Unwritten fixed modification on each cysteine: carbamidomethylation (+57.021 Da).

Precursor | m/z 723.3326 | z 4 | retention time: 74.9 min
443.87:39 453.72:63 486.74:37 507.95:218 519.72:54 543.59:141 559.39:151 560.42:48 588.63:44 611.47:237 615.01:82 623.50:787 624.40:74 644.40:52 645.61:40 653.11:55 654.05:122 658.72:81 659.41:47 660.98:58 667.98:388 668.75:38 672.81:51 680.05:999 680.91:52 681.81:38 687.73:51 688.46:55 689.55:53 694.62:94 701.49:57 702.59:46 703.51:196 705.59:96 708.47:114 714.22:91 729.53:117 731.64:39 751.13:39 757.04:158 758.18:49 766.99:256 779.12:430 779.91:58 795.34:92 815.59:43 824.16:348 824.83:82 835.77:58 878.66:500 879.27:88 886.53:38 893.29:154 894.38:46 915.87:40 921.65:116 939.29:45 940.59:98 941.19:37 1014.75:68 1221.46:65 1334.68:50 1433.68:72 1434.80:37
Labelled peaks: y5 (559.39), y7 +QK (815.59), y8 +A (886.53), y8 2+ (443.87), y10 +GA (1014.75), y10 2+ (507.95), y11 2+ +A (543.59), y13 2+ +IC (680.05), y14 2+ +V (729.53), y15 2+ +V (779.12), y16 2+ +L (835.77), y17 2+ +D (893.29), y20 3+ +HDA (703.51), y21 3+ +C (757.04), y22 3+ +D (795.34), y24 3+ +YS (878.66), y25 3+ +E (921.65), b11 (1221.46), b11 2+ (611.47), b12 +L (1334.68), b12 2+ (667.98), b13 +V (1433.68), b14 2+ +V (766.99), b13-H2O 2+ (708.47), b6 or y12 2+ (623.50), y9-NH3 or y26 3+ (940.59), y5 iso1 (560.42), b13 iso1 (1434.80)
Top candidate: AGEYSDCHDADLVVICAGAAQKPGETR (almost certain)
Mods: only the fixed ones
Monoisotopic mass: 2889.3022 Da
Share of listed intensity explained: 70%
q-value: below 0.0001
Protein: L-lactate dehydrogenase 1 (ldh1, A6QDL6)

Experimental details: Species sampled: Staphylococcus aureus subsp. aureus str. Newman. The protease used was trypsin. Peptides were fragmented with CID. Low-resolution MS/MS; allow 0.5 m/z on fragment masses.